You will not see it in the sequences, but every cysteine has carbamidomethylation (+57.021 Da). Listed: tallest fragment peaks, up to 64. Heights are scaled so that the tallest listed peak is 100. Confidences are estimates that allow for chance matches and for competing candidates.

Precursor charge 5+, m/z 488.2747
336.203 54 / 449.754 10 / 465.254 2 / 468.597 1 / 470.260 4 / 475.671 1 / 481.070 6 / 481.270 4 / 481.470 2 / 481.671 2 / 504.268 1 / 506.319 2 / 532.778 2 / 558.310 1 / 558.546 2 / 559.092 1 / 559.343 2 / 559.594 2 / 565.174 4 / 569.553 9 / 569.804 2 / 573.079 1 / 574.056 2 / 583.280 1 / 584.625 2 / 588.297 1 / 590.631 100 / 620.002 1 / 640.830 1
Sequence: ERKKPHVNIGTIGHVDHGKTTL
Certainty: 60%
Observed mass: 2436.337 Da
Fragment ions:
- 504.268: y9^2
- 532.778: y10^2

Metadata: The sample material stems from Chlamydomonas reinhardtii. The sample: run type: fraction series; strain: UTEX 90; material: whole-cell native extract; treatment: DSSO crosslinking (0.5 mM, 1 hour); extract: size exclusion chromatography fraction of native extract; fraction: SEC fraction 15. Proteolysis was carried out with chymotrypsin. These are CID spectra acquired on Orbitrap Fusion Lumos.